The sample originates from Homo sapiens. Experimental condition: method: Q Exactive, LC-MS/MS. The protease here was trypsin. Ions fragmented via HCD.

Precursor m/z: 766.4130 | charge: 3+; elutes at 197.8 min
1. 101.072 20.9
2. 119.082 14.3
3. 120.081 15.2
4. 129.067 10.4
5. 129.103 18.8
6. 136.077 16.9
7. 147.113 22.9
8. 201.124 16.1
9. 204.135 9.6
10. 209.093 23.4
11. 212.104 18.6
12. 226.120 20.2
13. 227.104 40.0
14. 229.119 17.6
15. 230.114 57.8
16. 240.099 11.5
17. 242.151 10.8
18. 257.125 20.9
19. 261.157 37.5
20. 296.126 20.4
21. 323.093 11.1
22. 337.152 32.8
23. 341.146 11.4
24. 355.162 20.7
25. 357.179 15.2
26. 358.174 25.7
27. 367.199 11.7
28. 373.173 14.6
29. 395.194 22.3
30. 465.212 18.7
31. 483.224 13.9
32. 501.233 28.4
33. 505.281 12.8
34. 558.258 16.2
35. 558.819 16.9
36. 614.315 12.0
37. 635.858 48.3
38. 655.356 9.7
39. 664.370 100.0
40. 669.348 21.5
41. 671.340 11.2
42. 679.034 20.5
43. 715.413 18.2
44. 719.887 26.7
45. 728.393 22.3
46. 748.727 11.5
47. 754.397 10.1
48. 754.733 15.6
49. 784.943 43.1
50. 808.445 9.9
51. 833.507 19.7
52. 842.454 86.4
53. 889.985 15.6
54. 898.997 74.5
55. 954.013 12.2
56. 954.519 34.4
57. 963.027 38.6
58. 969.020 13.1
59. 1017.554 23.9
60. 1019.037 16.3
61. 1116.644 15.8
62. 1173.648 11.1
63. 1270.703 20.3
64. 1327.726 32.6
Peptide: [Acetyl]-TTQQIDLQGPGPWGFRLVGGK
Assignment confidence: near certain
Modifications: acetylation on the N-terminus | Calculated mass: 2296.1964 Da | Precursor error: +9.0 ppm | Source protein: PDZ and LIM domain protein 1 (PDLIM1, O00151) | Protein positions: 2-22 | Observed mass: 2296.217 Da
Marked peaks:
1. 101.072 20.9 = Imm-Q
2. 119.082 14.3 = n/a
3. 120.081 15.2 = Imm-F
4. 129.067 10.4 = n/a
5. 129.103 18.8 = y1-H2O+
6. 136.077 16.9 = n/a
7. 147.113 22.9 = y1+
8. 201.124 16.1 = int ID-CO
9. 204.135 9.6 = y2+
10. 209.093 23.4 = n/a
11. 212.104 18.6 = int GPG
12. 226.120 20.2 = n/a
13. 227.104 40.0 = b2-H2O+
14. 229.119 17.6 = int ID
15. 230.114 57.8 = int TQ
16. 240.099 11.5 = n/a
17. 242.151 10.8 = int QI
18. 257.125 20.9 = int QQ
19. 261.157 37.5 = y3+
20. 296.126 20.4 = n/a
21. 323.093 11.1 = n/a
22. 337.152 32.8 = n/a
23. 341.146 11.4 = n/a
24. 355.162 20.7 = b3-H2O+
25. 357.179 15.2 = int QID
26. 358.174 25.7 = int TQQ
27. 367.199 11.7 = n/a
28. 373.173 14.6 = b3+
29. 395.194 22.3 = n/a
30. 465.212 18.7 = n/a
31. 483.224 13.9 = b4-H2O+
32. 501.233 28.4 = b4+
33. 505.281 12.8 = n/a
34. 558.258 16.2 = n/a
35. 558.819 16.9 = y10++
36. 614.315 12.0 = b5+
37. 635.858 48.3 = y12++
38. 655.356 9.7 = n/a
39. 664.370 100.0 = y13++
40. 669.348 21.5 = n/a
41. 671.340 11.2 = n/a
42. 679.034 20.5 = n/a
43. 715.413 18.2 = n/a
44. 719.887 26.7 = y14-NH3++
45. 728.393 22.3 = y14++
46. 748.727 11.5 = n/a
47. 754.397 10.1 = n/a
48. 754.733 15.6 = n/a
49. 784.943 43.1 = y15++
50. 808.445 9.9 = n/a
51. 833.507 19.7 = y8+
52. 842.454 86.4 = y16++
53. 889.985 15.6 = y17-H2O++
54. 898.997 74.5 = y17++
55. 954.013 12.2 = y18-H2O++
56. 954.519 34.4 = y18-NH3++
57. 963.027 38.6 = y18++
58. 969.020 13.1 = n/a
59. 1017.554 23.9 = n/a
60. 1019.037 16.3 = b18++
61. 1116.644 15.8 = y10+
62. 1173.648 11.1 = y11+
63. 1270.703 20.3 = y12+
64. 1327.726 32.6 = y13+